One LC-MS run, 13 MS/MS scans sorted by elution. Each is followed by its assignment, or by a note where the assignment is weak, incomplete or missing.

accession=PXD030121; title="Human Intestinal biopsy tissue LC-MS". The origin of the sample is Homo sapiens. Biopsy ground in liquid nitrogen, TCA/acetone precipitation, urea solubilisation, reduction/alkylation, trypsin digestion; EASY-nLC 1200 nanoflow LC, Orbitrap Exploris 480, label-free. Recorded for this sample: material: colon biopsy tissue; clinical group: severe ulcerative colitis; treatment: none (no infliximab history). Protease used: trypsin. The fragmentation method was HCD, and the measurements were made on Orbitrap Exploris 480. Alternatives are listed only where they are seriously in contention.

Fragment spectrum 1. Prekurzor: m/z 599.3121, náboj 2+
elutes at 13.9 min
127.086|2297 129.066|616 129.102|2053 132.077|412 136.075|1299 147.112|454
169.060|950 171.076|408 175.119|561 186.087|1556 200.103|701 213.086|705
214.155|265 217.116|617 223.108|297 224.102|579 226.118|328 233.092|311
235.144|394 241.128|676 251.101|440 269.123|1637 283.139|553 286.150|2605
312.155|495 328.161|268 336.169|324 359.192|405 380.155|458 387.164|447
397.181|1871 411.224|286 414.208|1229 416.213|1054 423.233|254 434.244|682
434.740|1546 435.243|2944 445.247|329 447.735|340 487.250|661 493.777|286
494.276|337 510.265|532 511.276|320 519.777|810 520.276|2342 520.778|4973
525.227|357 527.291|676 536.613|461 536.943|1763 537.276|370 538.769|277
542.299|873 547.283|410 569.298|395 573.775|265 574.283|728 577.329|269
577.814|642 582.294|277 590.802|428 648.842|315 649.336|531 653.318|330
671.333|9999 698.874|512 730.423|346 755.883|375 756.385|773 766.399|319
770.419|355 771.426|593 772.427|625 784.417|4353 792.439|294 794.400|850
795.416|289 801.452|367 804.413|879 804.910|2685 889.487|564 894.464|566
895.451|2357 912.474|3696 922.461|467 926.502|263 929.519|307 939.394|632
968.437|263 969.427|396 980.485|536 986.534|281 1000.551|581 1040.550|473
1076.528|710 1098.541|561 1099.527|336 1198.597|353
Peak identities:
| m/z | ion |
|---|---|
| 147.112 | y1 +K |
| 359.192 | y3 +PD |
| 416.213 | y4 +G |
| 487.250 | y5 +A |
| 574.283 | y6 +S |
| 671.333 | y7 +P |
| 336.169 | y7^2+ |
| 784.417 | y8 +L |
| 912.474 | y9 +Q |
| 286.150 | b2 +NK(carb) |
| 414.208 | b3 +Q |
| 527.291 | b4 +L |
| 129.102 | y1-18 |
| 653.318 | y7-18 |
| 766.399 | y8-18 |
| 894.464 | y9-18 |
| 895.451 | y9-17 |
| 447.735 | y9-18^2+ |
| 269.123 | b2-17 |
| 397.181 | b3-17 |
| 510.265 | b4-17 |
| 590.802 | prec-17^2+ |
| 226.118 | int. AGP |
| 525.227 | int. PSAGPD |
ID: NK(carb)QLPSAGPDK (strong)
Modified residues: carbamylation on K2
Monoisotopic mass: 1196.6150 Da
Source protein: Alpha-endosulfine (ENSA, O43768)

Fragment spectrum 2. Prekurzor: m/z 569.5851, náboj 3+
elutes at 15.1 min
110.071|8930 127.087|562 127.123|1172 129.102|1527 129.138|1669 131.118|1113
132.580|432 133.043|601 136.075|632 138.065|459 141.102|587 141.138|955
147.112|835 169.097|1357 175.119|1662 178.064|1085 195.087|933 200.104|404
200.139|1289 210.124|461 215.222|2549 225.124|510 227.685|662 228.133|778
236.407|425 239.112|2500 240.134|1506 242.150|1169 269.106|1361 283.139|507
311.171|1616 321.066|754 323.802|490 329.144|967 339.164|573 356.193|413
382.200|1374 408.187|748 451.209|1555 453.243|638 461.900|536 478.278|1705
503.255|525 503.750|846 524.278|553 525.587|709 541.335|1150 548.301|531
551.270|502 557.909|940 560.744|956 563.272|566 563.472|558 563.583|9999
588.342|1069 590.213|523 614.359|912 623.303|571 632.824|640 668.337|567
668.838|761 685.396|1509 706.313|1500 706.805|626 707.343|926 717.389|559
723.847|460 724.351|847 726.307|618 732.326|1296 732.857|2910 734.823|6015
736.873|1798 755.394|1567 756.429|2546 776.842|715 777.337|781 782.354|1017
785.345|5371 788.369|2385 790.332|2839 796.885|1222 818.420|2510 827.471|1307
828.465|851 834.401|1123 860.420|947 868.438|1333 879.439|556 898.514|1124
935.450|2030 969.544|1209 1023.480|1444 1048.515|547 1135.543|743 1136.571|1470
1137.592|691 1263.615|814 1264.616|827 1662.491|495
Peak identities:
| m/z | ion |
|---|---|
| 175.119 | y1 +R |
| 478.278 | y4 +GFV |
| 707.343 | y6 +ND |
| 879.439 | y8 +TA |
| 706.313 | y13^2+ |
| 734.823 | y14^2+ +G |
| 785.345 | y15^2+ +T |
| 239.112 | b2 +HT |
| 726.307 | y14-17^2+ |
| 776.842 | y15-17^2+ |
| 563.583 | prec-18^3+ |
| 110.071 | immonium H |
| 777.337 | y15-17^2+ 13C |
ID: HTGPNSPDTANDGFVR plus a sodium ion in place of a proton (+21.982 Da), site not determined (weak)

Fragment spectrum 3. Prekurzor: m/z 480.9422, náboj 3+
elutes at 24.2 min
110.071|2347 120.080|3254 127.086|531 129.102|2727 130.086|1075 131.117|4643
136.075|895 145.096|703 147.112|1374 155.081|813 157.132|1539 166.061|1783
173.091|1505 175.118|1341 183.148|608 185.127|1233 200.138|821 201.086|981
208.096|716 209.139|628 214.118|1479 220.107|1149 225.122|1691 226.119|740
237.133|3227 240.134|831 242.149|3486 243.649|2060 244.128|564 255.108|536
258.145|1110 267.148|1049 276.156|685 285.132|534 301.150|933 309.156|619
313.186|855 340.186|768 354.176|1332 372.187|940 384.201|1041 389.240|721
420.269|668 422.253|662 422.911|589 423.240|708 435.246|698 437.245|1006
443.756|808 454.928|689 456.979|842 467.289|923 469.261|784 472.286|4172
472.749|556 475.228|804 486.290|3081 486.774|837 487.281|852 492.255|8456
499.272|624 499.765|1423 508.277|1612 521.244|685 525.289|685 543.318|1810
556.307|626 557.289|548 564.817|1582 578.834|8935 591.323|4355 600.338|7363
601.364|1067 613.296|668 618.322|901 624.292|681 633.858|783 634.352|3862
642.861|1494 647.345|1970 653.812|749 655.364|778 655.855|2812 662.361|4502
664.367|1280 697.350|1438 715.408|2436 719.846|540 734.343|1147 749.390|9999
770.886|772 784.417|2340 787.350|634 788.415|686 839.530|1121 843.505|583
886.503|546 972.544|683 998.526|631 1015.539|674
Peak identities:
| m/z | ion |
|---|---|
| 175.118 | y1 +R |
| 472.286 | y4 +PSL |
| 715.408 | y6 +DK |
| 886.503 | y7 +K(carb) |
| 443.756 | y7^2+ |
| 1015.539 | y8 +E |
| 508.277 | y8^2+ |
| 564.817 | y9^2+ +L |
| 600.338 | y10^2+ +A |
| 664.367 | y11^2+ +Q |
| 242.149 | b2 +LQ |
| 313.186 | b3 +A |
| 633.858 | b11^2+ |
| 435.246 | y7-17^2+ |
| 998.526 | y8-17 |
| 499.272 | y8-18^2+ |
| 499.765 | y8-17^2+ |
| 556.307 | y9-17^2+ |
| 655.364 | y11-18^2+ |
| 655.855 | y11-17^2+ |
| 225.122 | b2-17 |
ID: LQALEK(carb)DKPSLR (strong)
Modified residues: carbamylation on K6
Monoisotopic mass: 1439.8096 Da
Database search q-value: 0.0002
Source protein: Ribonuclease inhibitor (RNH1, P13489)

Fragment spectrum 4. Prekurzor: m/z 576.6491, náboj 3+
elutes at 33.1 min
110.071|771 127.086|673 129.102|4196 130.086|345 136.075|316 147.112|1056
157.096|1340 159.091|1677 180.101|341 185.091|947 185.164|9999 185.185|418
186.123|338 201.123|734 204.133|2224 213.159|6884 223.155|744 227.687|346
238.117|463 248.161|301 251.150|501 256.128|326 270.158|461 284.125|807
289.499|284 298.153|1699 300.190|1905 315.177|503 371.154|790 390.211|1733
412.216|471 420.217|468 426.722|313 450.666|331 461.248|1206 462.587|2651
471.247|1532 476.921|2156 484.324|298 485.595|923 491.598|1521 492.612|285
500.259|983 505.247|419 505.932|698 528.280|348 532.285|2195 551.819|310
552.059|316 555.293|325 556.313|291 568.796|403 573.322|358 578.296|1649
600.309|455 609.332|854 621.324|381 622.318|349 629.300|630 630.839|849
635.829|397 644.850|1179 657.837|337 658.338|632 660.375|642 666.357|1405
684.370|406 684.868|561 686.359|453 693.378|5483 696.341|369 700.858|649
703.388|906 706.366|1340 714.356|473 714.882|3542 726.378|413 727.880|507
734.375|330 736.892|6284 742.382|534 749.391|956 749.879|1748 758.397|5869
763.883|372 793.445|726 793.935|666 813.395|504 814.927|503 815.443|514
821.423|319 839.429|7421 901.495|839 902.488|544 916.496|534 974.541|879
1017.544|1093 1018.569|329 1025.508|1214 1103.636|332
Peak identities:
| m/z | ion |
|---|---|
| 147.112 | y1 +K |
| 204.133 | y2 +G |
| 390.211 | y3 +W |
| 461.248 | y4 +A |
| 532.285 | y5 +A |
| 703.388 | y6 +K(carb) |
| 916.496 | y8 +NV |
| 1017.544 | y9 +T |
| 573.322 | y10^2+ +K |
| 630.839 | y11^2+ +D |
| 666.357 | y12^2+ +A |
| 714.882 | y13^2+ +P |
| 476.921 | y13^3+ |
| 758.397 | y14^2+ +S |
| 505.932 | y14^3+ |
| 213.159 | b2 +VL |
| 300.190 | b3 +S |
| 129.102 | y1-18 |
| 130.086 | y1-17 |
| 186.123 | y2-18 |
| 686.359 | y6-17 |
| 622.318 | y11-17^2+ |
| 657.837 | y12-17^2+ |
| 706.366 | y13-17^2+ |
| 749.391 | y14-18^2+ |
| 749.879 | y14-17^2+ |
| 185.164 | a2 |
| 157.096 | int. SP-28 |
| 185.091 | int. SP |
| 201.123 | int. LS |
| 238.117 | int. SPA-18 |
| 256.128 | int. SPA |
| 284.125 | int. PAD |
| 371.154 | int. SPAD |
| 412.216 | int. PADK |
| 500.259 | int. K(carb)AAW |
| 159.091 | immonium W |
ID: VLSPADKTNVK(carb)AAWGK (strong)
Modified residues: carbamylation on K11
Monoisotopic mass: 1726.9366 Da
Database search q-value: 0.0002
Source protein: Hemoglobin subunit alpha (HBA1, P69905)

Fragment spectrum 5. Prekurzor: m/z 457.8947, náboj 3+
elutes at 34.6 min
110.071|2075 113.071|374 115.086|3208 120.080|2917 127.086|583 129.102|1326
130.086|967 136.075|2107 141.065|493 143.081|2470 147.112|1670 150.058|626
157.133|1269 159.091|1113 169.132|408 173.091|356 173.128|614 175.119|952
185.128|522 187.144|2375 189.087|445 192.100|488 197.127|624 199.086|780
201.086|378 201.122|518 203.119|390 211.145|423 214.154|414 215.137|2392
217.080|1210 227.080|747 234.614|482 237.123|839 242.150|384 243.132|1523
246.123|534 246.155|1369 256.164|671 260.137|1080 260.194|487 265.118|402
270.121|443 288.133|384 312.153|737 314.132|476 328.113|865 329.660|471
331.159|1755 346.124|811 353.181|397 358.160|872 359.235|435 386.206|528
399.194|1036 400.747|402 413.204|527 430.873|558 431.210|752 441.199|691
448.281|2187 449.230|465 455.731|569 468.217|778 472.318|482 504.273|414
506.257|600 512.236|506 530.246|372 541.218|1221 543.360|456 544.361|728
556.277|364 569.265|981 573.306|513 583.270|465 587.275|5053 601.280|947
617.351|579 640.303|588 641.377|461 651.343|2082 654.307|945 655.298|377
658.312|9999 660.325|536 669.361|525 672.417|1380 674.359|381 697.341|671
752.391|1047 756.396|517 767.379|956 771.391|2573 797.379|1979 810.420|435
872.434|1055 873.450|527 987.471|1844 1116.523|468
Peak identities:
| m/z | ion |
|---|---|
| 175.119 | y1 +R |
| 246.155 | y2 +A |
| 587.275 | y5 +ET(-h2o)E |
| 658.312 | y6 +A |
| 329.660 | y6^2+ |
| 771.391 | y7 +L |
| 386.206 | y7^2+ |
| 872.434 | y8 +T |
| 987.471 | y9 +D |
| 1116.523 | y10 +E |
| 143.081 | b2 +AA |
| 256.164 | b3 +L |
| 601.280 | b6 +EDT |
| 569.265 | y5-18 |
| 640.303 | y6-18 |
| 583.270 | b6-18 |
| 767.379 | b8-18 |
| 115.086 | a2 |
| 328.113 | int. EDT-18 |
| 346.124 | int. EDT |
| 358.160 | int. LED |
ID: AALEDTLAET(-h2o)EAR (weak); else AALEDTLAETE(-h2o)AR (very weak); else AALEDTLAE(-h2o)TEAR (very weak)
Source protein: Keratin, type I cytoskeletal 19 (KRT19, P08727)

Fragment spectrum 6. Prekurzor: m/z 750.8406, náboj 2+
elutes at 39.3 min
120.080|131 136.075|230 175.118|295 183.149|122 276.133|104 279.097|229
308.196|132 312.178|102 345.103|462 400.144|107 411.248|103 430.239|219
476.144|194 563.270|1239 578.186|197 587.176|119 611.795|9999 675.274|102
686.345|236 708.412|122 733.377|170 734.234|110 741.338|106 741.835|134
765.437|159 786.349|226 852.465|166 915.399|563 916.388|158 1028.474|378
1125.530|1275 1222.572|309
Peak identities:
| m/z | ion |
|---|---|
| 175.118 | y1 +R |
| 430.239 | y4 +PSA |
| 786.349 | y8 |
| 915.399 | y9 +E |
| 1028.474 | y10 +L |
| 1125.530 | y11 +P |
| 563.270 | y11^2+ |
| 1222.572 | y12 +P |
| 611.795 | y12^2+ |
| 279.097 | b2 +YD |
| 741.835 | prec-18^2+ |
| 308.196 | int. PPL |
| 136.075 | immonium Y |
ID: YDPPLED(-h2o)GAMPSAR (moderate); else YDPPLE(-h2o)DGAMPSAR (very weak)

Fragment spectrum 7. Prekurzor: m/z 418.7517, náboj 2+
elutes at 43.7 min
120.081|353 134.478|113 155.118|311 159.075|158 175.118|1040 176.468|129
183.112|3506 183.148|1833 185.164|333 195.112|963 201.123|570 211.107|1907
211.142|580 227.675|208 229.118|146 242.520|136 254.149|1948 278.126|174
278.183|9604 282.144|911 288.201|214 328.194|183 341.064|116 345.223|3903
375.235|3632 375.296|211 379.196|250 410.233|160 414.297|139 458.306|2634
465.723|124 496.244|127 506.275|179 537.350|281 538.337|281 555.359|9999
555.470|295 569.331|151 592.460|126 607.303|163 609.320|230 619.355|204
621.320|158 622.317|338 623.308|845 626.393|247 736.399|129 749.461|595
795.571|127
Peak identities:
| m/z | ion |
|---|---|
| 175.118 | y1 +R |
| 288.201 | y2 +I |
| 345.223 | y3 +G |
| 458.306 | y4 +I |
| 555.359 | y5 +P |
| 278.183 | y5^2+ |
| 626.393 | y6 +A |
| 211.107 | b2 +D(-h2o)L |
| 282.144 | b3 +A |
| 379.196 | b4 +P |
| 328.194 | y3-17 |
| 538.337 | y5-17 |
| 183.112 | a2 |
| 254.149 | a3 |
| 183.148 | int. PI-28 |
| 211.142 | int. PI |
ID: D(-h2o)LAPIGIR (strong)
Modified residues: dehydration on D1
Monoisotopic mass: 835.4916 Da
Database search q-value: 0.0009
Source protein: 3-hydroxyacyl-CoA dehydrogenase type-2 (HSD17B10, Q99714)

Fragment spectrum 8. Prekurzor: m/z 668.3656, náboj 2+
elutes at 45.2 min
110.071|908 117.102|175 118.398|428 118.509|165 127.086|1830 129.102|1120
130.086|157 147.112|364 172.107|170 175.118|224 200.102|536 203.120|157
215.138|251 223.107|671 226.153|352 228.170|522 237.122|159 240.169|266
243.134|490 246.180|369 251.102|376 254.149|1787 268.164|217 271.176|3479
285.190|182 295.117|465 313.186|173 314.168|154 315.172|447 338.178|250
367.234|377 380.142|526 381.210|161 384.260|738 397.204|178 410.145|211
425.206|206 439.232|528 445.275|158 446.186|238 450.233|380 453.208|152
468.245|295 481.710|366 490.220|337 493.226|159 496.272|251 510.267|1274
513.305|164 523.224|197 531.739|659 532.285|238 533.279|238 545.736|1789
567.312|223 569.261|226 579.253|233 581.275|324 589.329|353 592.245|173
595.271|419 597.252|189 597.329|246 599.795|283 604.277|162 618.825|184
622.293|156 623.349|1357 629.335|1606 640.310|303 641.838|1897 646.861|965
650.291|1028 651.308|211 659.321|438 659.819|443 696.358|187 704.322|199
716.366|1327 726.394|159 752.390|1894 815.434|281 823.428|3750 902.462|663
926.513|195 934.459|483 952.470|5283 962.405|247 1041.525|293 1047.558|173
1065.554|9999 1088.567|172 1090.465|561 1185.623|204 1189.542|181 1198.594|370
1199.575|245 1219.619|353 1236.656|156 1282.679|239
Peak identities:
| m/z | ion |
|---|---|
| 175.118 | y1 +R |
| 338.178 | y2 +Y |
| 439.232 | y3 +T |
| 510.267 | y4 +A |
| 623.349 | y5 +I |
| 752.390 | y6 +E |
| 823.428 | y7 +A |
| 952.470 | y8 +E |
| 1065.554 | y9 +L |
| 533.279 | y9^2+ |
| 1236.656 | y10 +K(carb) |
| 618.825 | y10^2+ |
| 271.176 | b2 +VK(carb) |
| 384.260 | b3 +L |
| 513.305 | b4 +E |
| 934.459 | y8-18 |
| 1047.558 | y9-18 |
| 1219.619 | y10-17 |
| 254.149 | b2-17 |
| 367.234 | b3-17 |
| 496.272 | b4-17 |
| 567.312 | b5-17 |
| 696.358 | b6-17 |
| 215.138 | int. LE-28 |
| 243.134 | int. LE |
| 285.190 | int. K(carb)L |
| 314.168 | int. LEA |
ID: VK(carb)LEAEIATYR (strong)
Modified residues: carbamylation on K2
Monoisotopic mass: 1334.7194 Da
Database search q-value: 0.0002
Source protein: Keratin, type I cytoskeletal 18 (KRT18, P05783)

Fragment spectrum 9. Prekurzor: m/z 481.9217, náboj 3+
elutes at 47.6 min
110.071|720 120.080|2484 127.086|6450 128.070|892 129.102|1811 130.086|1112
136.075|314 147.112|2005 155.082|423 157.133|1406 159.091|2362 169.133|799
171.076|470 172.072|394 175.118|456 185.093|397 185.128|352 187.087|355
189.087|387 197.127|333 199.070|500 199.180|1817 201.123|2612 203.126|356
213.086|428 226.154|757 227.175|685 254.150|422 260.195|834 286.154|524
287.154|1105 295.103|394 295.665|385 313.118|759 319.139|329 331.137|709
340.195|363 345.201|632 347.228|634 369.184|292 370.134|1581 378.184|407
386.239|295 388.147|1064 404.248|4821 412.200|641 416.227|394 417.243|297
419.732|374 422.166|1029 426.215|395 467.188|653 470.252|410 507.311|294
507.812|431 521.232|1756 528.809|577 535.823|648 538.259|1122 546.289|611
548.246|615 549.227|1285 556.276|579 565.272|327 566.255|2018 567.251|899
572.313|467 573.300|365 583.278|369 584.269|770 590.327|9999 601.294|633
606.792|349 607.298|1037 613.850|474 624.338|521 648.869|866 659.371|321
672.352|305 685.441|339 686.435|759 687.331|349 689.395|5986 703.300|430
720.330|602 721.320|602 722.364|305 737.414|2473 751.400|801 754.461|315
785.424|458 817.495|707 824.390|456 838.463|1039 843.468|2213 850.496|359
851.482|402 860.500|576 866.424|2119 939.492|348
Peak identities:
| m/z | ion |
|---|---|
| 147.112 | y1 +K |
| 260.195 | y2 +I |
| 347.228 | y3 +S |
| 404.248 | y4 +G |
| 590.327 | y5 +W |
| 295.665 | y5^2+ |
| 689.395 | y6 +V |
| 345.201 | y6^2+ |
| 860.500 | y7 +K(carb) |
| 528.809 | y9^2+ +PV |
| 388.147 | b4 |
| 584.269 | b6 +PV |
| 378.184 | b7^2+ +K(carb) |
| 129.102 | y1-18 |
| 130.086 | y1-17 |
| 386.239 | y4-18 |
| 572.313 | y5-18 |
| 573.300 | y5-17 |
| 287.154 | y5-17^2+ |
| 843.468 | y7-17 |
| 648.869 | y12-18^2+ |
| 199.070 | b2-18 |
| 313.118 | b3-18 |
| 370.134 | b4-18 |
| 467.188 | b5-18 |
| 566.255 | b6-18 |
| 567.251 | b6-17 |
| 369.184 | b7-18^2+ |
| 189.087 | a2 |
| 127.086 | int. GP-28 |
| 155.082 | int. GP |
| 169.133 | int. PV-28 |
| 172.072 | int. NG |
| 197.127 | int. PV |
| 201.123 | int. SI |
| 254.150 | int. GPV |
| 286.154 | int. VW |
| 331.137 | int. WGS |
| 159.091 | immonium W |
ID: ESNGPVK(carb)VWGSIK (strong)
Modified residues: carbamylation on K7
Monoisotopic mass: 1442.7518 Da
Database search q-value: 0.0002
Source protein: Superoxide dismutase [Cu-Zn] (SOD1, P00441)

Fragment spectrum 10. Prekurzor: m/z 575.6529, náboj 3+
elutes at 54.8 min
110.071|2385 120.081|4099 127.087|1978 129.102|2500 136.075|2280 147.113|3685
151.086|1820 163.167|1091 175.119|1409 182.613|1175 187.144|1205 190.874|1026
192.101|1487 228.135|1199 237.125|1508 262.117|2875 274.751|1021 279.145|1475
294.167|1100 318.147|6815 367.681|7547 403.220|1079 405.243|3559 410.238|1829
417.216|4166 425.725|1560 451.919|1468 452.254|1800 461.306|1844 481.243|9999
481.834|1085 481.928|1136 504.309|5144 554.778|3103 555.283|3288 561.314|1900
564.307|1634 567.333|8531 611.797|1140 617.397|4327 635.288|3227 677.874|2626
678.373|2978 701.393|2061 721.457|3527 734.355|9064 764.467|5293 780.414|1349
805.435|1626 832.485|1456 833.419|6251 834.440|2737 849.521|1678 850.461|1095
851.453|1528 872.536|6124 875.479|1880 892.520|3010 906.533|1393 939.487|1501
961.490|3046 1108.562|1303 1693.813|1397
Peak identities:
| m/z | ion |
|---|---|
| 147.113 | y1 +K |
| 405.243 | y3 +SK(carb) |
| 504.309 | y4 +V |
| 617.397 | y5 +L |
| 764.467 | y6 +F |
| 892.520 | y7 +Q |
| 294.167 | b2 +HR |
| 635.288 | b5 +PED |
| 318.147 | b5^2+ |
| 734.355 | b6 +V |
| 367.681 | b6^2+ |
| 833.419 | b7 +V |
| 417.216 | b7^2+ |
| 961.490 | b8 +Q |
| 481.243 | b8^2+ |
| 1108.562 | b9 +F |
| 554.778 | b9^2+ |
| 129.102 | y1-18 |
| 228.135 | int. VQ |
| 110.071 | immonium H |
| 120.081 | immonium F |
| 555.283 | b9^2+ 13C |
ID: HRPEDVVQFLVSK(carb)K (strong)
Modified residues: carbamylation on K13
Monoisotopic mass: 1723.9370 Da
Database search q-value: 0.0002
Source protein: HCLS1-binding protein 3 (HS1BP3, Q53T59)

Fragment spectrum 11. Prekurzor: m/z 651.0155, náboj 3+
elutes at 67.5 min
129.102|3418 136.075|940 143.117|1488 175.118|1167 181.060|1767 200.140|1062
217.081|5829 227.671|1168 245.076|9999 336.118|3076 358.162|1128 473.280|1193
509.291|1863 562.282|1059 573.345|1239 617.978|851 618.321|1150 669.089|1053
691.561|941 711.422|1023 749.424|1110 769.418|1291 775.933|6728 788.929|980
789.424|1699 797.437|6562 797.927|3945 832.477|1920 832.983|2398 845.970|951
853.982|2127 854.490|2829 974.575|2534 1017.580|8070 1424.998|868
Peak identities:
| m/z | ion |
|---|---|
| 175.118 | y1 +R |
| 473.280 | y4 +AQV |
| 749.424 | y6 +YL |
| 1017.580 | y8 +PK(carb) |
| 509.291 | y8^2+ |
| 573.345 | y9^2+ +K |
| 711.422 | y11^2+ +YL |
| 797.437 | y13^2+ +GD |
| 853.982 | y14^2+ +L |
| 245.076 | b2 +DE |
| 358.162 | b3 +L |
| 788.929 | y13-17^2+ |
| 217.081 | a2 |
| 336.118 | int. GDY |
| 136.075 | immonium Y |
| 789.424 | y13-17^2+ 13C |
| 854.490 | y14^2+ 13C |
ID: DELGDYLKPK(carb)YLAQVR (moderate)

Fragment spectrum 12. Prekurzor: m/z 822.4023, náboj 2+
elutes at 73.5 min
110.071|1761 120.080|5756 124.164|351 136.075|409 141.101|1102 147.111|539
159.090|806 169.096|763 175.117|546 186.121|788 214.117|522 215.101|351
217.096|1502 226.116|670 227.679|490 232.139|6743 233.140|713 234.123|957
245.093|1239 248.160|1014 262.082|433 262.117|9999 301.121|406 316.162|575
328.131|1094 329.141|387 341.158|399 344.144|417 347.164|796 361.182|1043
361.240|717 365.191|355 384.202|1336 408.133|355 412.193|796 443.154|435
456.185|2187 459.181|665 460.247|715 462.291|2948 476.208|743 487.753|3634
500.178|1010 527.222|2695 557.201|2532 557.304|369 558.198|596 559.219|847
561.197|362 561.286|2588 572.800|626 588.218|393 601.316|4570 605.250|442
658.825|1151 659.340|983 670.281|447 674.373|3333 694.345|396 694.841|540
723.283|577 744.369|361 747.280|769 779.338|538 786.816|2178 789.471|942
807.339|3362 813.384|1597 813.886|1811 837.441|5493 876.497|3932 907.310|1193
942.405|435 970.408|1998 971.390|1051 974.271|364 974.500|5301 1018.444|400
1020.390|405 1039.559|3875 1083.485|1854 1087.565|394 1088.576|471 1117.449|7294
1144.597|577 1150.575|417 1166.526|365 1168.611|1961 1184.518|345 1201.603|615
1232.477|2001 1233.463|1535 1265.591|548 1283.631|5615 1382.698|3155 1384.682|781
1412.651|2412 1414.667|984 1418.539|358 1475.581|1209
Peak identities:
| m/z | ion |
|---|---|
| 147.111 | y1 +K |
| 248.160 | y2 +T |
| 361.240 | y3 +L |
| 462.291 | y4 +T |
| 789.471 | y7 +DLV |
| 876.497 | y8 +S |
| 1039.559 | y9 +Y |
| 1168.611 | y10 +E |
| 1283.631 | y11 +D |
| 1382.698 | y12 +V |
| 262.117 | b2 +FN |
| 361.182 | b3 +V |
| 476.208 | b4 +D |
| 605.250 | b5 +E |
| 1150.575 | y10-18 |
| 245.093 | b2-17 |
| 459.181 | b4-17 |
| 588.218 | b5-17 |
| 1265.591 | b11-18 |
| 234.123 | a2 |
| 813.886 | prec-17^2+ |
| 329.141 | int. NVD |
| 344.144 | int. VDE |
| 120.080 | immonium F |
| 136.075 | immonium Y |
ID: FNVDEYSDLVTLTK (strong)
Modified residues: none
Monoisotopic mass: 1642.8090 Da

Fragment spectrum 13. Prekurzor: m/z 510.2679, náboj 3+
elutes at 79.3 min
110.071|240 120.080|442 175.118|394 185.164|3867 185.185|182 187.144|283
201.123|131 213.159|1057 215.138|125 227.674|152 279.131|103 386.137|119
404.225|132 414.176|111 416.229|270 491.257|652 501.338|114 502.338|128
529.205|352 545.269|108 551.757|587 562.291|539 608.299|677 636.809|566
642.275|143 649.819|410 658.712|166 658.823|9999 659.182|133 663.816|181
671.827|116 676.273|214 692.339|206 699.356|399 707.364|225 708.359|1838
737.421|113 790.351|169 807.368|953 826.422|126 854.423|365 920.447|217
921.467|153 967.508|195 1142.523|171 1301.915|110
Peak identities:
| m/z | ion |
|---|---|
| 175.118 | y1 +R |
| 404.225 | y3 +TQ |
| 491.257 | y4 +S |
| 562.291 | y5 +A |
| 551.757 | y9^2+ |
| 608.299 | y10^2+ +L |
| 658.823 | y11^2+ +T |
| 708.359 | y12^2+ +V |
| 213.159 | b2 +LV |
| 707.364 | b6 |
| 854.423 | b7 +F |
| 967.508 | b8 +L |
| 545.269 | y5-17 |
| 649.819 | y11-18^2+ |
| 699.356 | y12-18^2+ |
| 185.164 | a2 |
| 187.144 | int. TL-28 |
| 201.123 | int. VT |
| 215.138 | int. TL |
| 120.080 | immonium F |
ID: LVTLEEFLASTQR with a sodium ion in place of a proton (+21.982 Da); the site is not settled (strong)
Source protein: Nucleobindin-1 (NUCB1, Q02818)